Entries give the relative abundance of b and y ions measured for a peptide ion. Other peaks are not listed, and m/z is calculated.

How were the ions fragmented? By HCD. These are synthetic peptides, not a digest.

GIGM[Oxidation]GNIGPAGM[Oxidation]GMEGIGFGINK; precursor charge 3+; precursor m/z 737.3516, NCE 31
131.081, 1 "y2++"
147.113, 46 "y1+"
171.113, 28 "b2+"
228.134, 11 "b3+"
261.156, 51 "y2+"
318.179, 4 "y6++"
374.240, 14 "y3+"
375.170, 7 "b4+"
431.261, 33 "y4+"
546.234, 5 "b6+"
578.330, 20 "y5+"
635.351, 100 "y6+"
659.318, 27 "b7+"
716.340, 20 "b8+"
747.858, 4 "y15++"
748.435, 18 "y7+"
776.368, 4 "y16++"
805.457, 47 "y8+"
934.499, 22 "y9+"
941.451, 12 "b11+"
1065.540, 2 "y10+"
1088.486, 1 "b12+"
1122.561, 2 "y11+"
1269.597, 4 "y12+"
1326.618, 8 "y13+"
1397.655, 1 "y14+"
1462.612, 4 "b16+"
1494.708, 2 "y15+"

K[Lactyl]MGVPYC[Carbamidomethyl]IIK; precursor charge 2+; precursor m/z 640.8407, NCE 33
147.113, 16 "y1+"
260.197, 13 "y2+"
332.164, 49 "b2+"
373.281, 11 "y3+"
374.689, 1 "b6++"
389.185, 100 "b3+"
488.254, 14 "b4+"
585.307, 1 "b5+"
748.370, 3 "b6+"
908.400, 1 "b7+"
949.518, 9 "y8+"

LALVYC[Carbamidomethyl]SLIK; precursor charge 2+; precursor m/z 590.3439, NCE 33
147.113, 14 "y1+"
185.128, 67 "b2+"
260.197, 8 "y2+"
298.213, 33 "b3+"
373.281, 5 "y3+"
392.207, 2 "y6++"
397.281, 3 "b4+"
460.313, 11 "y4+"
620.344, 24 "y5+"
783.407, 100 "y6+"
882.475, 52 "y7+"
995.559, 33 "y8+"
1066.597, 19 "y9+"

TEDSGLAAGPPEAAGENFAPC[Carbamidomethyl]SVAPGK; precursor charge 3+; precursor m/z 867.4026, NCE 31
147.113, 12 "y1+"
204.134, 17 "y2+"
231.098, 11 "b2+"
301.187, 100 "y3+"
346.124, 15 "b3+"
372.224, 44 "y4+"
408.208, 15 "y8++"
443.726, 13 "y9++"
471.293, 4 "y5+"
490.178, 4 "b5+"
558.325, 10 "y6+"
603.262, 7 "b6+"
674.299, 19 "b7+"
718.355, 10 "y7+"
738.351, 2 "y15++"
745.336, 15 "b8+"
802.358, 14 "b9+"
815.408, 55 "y8+"
851.399, 4 "y17++"
886.445, 19 "y9+"
899.925, 17 "y18++"
928.436, 8 "y19++"
1033.514, 1 "y10+"
1125.506, 1 "b12+"
1147.556, 10 "y11+"
1196.543, 1 "b13+"
1267.580, 1 "b14+"
1333.620, 4 "y13+"
1453.644, 1 "b16+"
1475.695, 5 "y15+"

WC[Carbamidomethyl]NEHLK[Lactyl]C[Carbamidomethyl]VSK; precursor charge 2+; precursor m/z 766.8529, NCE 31
147.113, 60 "y1+"
234.145, 100 "y2+"
347.117, 11 "b2+"
493.244, 2 "y4+"
693.360, 1 "y5+"

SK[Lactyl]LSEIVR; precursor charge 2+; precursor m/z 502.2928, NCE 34
175.119, 21 "y1+"
274.187, 4 "y2+"
288.155, 34 "b2+"
302.177, 1 "y5++"
387.271, 8 "y3+"
401.239, 8 "b3+"
458.777, 1 "y7++"
516.314, 7 "y4+"
603.346, 61 "y5+"
716.430, 100 "y6+"
916.546, 1 "y7+"

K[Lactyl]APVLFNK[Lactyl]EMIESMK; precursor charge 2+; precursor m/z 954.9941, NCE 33
147.113, 37 "y1+"
272.160, 71 "b2+"
278.153, 18 "y2+"
365.185, 43 "y3+"
369.213, 48 "b3+"
468.282, 22 "b4+"
494.228, 59 "y4+"
581.366, 7 "b5+"
591.281, 21 "y9++"
607.312, 32 "y5+"
721.357, 7 "y11++"
738.352, 49 "y6+"
819.417, 18 "y13++"
867.395, 52 "y7+"
1067.511, 35 "y8+"
1181.554, 60 "y9+"
1328.622, 100 "y10+"
1441.707, 81 "y11+"
1540.775, 14 "y12+"
1637.828, 55 "y13+"

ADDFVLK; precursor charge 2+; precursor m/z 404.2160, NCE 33
147.113, 100 "y1+"
187.071, 27 "b2+"
260.197, 84 "y2+"
302.098, 18 "b3+"
359.265, 18 "y3+"
506.334, 17 "y4+"
621.361, 24 "y5+"
736.388, 28 "y6+"

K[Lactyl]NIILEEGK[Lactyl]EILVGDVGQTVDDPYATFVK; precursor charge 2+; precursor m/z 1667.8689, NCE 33
147.113, 3 "y1+"
246.181, 4 "y2+"
315.166, 40 "b2+"
393.250, 9 "y3+"
428.250, 68 "b3+"
494.297, 15 "y4+"
541.334, 27 "b4+"
565.334, 13 "y5+"
654.419, 11 "b5+"
728.398, 4 "y6+"
783.461, 10 "b6+"
825.451, 100 "y7+"
912.504, 10 "b7+"
940.477, 21 "y8+"
969.525, 7 "b8+"
1055.504, 12 "y9+"
1154.573, 6 "y10+"
1169.641, 9 "b9+"
1255.620, 9 "y11+"
1298.684, 15 "b10+"
1411.768, 6 "b11+"
1440.701, 15 "y13+"
1524.852, 2 "b12+"
1539.769, 9 "y14+"
1654.796, 3 "y15+"
1711.817, 22 "y16+"
1810.886, 6 "y17+"
1923.970, 5 "y18+"

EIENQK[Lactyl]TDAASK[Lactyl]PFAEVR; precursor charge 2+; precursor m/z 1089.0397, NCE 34
175.119, 46 "y1+"
274.187, 34 "y2+"
718.388, 100 "y6+"
918.504, 20 "y7+"
1005.536, 39 "y8+"
1076.573, 24 "y9+"
1147.611, 47 "y10+"
1262.638, 33 "y11+"
1363.685, 60 "y12+"
1563.801, 25 "y13+"

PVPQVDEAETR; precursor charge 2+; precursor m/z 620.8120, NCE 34
175.119, 30 "y1+"
197.128, 15 "b2+"
276.167, 20 "y2+"
405.209, 3 "y3+"
422.240, 1 "b4+"
474.225, 5 "y8++"
476.246, 12 "y4+"
522.751, 82 "y9++"
572.286, 2 "y10++"
605.289, 22 "y5+"
720.316, 36 "y6+"
819.384, 80 "y7+"
947.443, 29 "y8+"
1044.496, 100 "y9+"
1143.564, 2 "y10+"